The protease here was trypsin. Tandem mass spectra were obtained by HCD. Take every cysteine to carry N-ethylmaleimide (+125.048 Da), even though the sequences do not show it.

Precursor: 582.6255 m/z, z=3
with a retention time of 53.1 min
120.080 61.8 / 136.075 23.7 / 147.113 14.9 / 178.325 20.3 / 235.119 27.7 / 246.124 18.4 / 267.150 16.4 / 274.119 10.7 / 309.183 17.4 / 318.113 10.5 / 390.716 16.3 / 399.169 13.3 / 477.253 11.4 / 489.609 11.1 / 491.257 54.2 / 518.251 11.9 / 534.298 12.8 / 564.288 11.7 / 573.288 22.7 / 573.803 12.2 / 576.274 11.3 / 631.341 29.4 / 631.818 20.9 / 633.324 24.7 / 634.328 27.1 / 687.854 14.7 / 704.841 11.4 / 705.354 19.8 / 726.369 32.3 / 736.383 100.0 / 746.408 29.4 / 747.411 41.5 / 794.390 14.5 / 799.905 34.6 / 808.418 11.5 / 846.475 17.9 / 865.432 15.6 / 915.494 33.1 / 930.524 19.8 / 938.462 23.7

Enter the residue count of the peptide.
Length: 15 residues.

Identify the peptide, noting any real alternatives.
#1 FFRPPYGSYNDAALK, firm

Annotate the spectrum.
147.113 = y1 | 631.341 = y6 | 794.390 = y7 | 938.462 = y9 | 726.369 = y13^2 | 799.905 = y14^2 | 808.418 = b6 | 865.432 = b7 | 267.150 = a2 | 120.080 = immonium F | 136.075 = immonium Y

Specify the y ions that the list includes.
y1, y6, y7, y9, y13 and y14.

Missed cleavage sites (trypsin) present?
No missed sites.